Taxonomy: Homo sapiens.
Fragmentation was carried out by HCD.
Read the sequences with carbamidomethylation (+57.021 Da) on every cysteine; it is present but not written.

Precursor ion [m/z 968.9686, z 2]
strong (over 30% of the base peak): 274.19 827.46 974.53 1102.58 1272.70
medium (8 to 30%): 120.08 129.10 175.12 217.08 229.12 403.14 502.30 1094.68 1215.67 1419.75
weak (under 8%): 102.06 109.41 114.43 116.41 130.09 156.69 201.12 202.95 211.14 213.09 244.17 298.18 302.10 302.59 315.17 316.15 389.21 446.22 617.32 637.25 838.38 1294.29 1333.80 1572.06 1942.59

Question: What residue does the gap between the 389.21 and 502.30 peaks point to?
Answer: The match is leucine or isoleucine (L/I): gap 113.09, residue mass 113.08.

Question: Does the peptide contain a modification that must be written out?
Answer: Negative.

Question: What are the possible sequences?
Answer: TDADDFGLQFPLDLDVR (99%)

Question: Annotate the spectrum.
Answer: 120.08 (imm. F) | 175.12 (y1) | 201.12 (int LD-CO) | 211.14 (int PL) | 217.08 (b2) | 229.12 (int LD) | 274.19 (y2) | 302.10 (int DAD) | 389.21 (y3) | 403.14 (b4) | 502.30 (y4) | 617.32 (y5) | 827.46 (y7) | 974.53 (y8) | 1102.58 (y9) | 1215.67 (y10) | 1272.70 (y11) | 1419.75 (y12)

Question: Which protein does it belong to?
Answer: Phospholipid scramblase 3 (PLSCR3, Q9NRY6), residues 249 to 265.

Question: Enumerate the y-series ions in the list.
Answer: y1, y2, y3, y4, y5, y7, y8, y9, y10, y11 and y12.

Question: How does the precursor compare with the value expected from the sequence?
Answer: Error in ppm: +0.6 (calculated m/z 968.9680).

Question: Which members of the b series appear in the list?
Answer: b2 and b4.